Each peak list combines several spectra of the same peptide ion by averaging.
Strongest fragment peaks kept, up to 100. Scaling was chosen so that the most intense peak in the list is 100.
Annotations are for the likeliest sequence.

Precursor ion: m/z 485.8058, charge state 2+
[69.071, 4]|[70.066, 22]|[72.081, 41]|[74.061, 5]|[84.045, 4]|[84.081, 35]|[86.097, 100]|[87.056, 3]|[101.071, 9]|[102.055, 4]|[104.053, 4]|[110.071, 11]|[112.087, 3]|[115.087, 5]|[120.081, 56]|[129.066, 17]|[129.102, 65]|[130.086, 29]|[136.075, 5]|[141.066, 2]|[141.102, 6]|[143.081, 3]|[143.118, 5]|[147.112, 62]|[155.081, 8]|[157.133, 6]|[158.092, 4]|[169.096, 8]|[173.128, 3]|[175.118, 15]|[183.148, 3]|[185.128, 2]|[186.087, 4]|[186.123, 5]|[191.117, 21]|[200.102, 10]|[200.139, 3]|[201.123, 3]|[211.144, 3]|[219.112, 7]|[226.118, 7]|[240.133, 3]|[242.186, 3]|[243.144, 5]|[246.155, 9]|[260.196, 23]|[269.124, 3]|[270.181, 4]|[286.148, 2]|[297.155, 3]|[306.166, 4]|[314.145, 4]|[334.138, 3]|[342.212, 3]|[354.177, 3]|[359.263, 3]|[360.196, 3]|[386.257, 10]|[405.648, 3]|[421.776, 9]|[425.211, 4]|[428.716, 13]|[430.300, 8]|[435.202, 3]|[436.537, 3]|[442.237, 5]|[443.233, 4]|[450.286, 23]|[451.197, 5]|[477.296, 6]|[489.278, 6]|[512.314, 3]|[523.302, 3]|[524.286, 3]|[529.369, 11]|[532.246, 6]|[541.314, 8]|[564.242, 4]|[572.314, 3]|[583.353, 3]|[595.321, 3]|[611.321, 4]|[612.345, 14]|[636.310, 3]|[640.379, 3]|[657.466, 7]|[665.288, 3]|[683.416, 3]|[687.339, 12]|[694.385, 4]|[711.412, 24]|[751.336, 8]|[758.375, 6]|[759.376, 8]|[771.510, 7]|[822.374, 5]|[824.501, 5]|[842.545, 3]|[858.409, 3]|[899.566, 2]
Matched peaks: 147.11 = y1 +K; 260.20 = y2 +I; 359.26 = y3 +V; 430.30 = y4 +A; 529.37 = y5 +V; 657.47 = y6 +K; 771.51 = y7 +N; 386.26 = y7++; 842.55 = y8 +A; 421.78 = y8++; 899.57 = y9 +G; 450.29 = y9++; 129.07 = b2 +AG; 200.10 = b3 +A; 314.15 = b4 +N; 442.24 = b5 +K; 612.35 = b7 +VA; 711.41 = b8 +V; 824.50 = b9 +I; 129.10 = y1-H2O; 130.09 = y1-NH3; 242.19 = y2-H2O; 425.21 = b5-NH3; 523.30 = b6-H2O; 524.29 = b6-NH3; 595.32 = b7-NH3; 694.39 = b8-NH3; 101.07 = a2; 286.15 = a4; 683.42 = a8; 477.30 = prec-NH3++; 158.09 = internal AN-CO; 186.09 = internal AN; 243.14 = internal NK; 270.18 = internal VAV; 342.21 = internal NKV; 72.08 = immonium V; 84.08 = immonium K-NH3; 86.10 = immonium L/I; 87.06 = immonium N
Candidates, best first:
1) AGANKVAVIK	99%
Molecular formula: C43H79N13O12
Matched intensity: 60%
Backbone bonds with an ion: 9 of 9
Taxon: Escherichia coli
Order not fixed by the main ion series: none

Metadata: The sample under study is from Escherichia coli. Acquired with HCD fragmentation.